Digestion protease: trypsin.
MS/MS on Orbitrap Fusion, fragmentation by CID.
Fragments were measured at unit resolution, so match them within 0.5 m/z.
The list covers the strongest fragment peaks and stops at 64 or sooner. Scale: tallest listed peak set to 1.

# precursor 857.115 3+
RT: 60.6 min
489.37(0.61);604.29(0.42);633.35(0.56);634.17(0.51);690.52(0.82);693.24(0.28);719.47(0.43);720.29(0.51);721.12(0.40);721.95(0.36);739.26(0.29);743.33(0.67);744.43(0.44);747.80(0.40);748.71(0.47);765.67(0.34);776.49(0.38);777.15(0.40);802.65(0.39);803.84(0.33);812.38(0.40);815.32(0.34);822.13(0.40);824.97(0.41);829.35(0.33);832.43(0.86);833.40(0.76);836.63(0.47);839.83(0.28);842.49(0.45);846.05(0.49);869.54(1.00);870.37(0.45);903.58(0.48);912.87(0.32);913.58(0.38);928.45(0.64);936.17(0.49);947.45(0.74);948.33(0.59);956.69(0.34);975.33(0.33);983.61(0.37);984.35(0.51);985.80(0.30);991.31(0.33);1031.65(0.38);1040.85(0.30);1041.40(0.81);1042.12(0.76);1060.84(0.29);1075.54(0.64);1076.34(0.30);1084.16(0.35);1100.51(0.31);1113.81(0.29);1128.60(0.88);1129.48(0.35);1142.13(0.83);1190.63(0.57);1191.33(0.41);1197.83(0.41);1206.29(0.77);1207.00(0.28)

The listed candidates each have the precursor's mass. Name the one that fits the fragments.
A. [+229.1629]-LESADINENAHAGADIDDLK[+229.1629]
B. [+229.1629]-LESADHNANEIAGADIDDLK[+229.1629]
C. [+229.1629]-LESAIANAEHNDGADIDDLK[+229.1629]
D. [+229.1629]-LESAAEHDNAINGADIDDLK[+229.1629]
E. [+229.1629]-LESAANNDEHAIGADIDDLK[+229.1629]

The answer is [+229.1629]-LESAIANAEHNDGADIDDLK[+229.1629], option C.

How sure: 0.99
Annotated peaks: b15²⁺ 869.54, b9 1128.60, y5 832.43, b11²⁺ 690.52, b18²⁺ 1041.40, y6 947.45, b5 or y19³⁺ 743.33, y8 1075.54, b7 928.45, y2 489.37, y9 1190.63, b10²⁺ 633.35, y4 719.47, y3 604.29, b12²⁺ 747.80, b13²⁺ 776.49, b17²⁺ 983.61, b9 M+1 1129.48, b12-H2O²⁺ or b12-NH3²⁺ 739.26, y19²⁺ 1113.81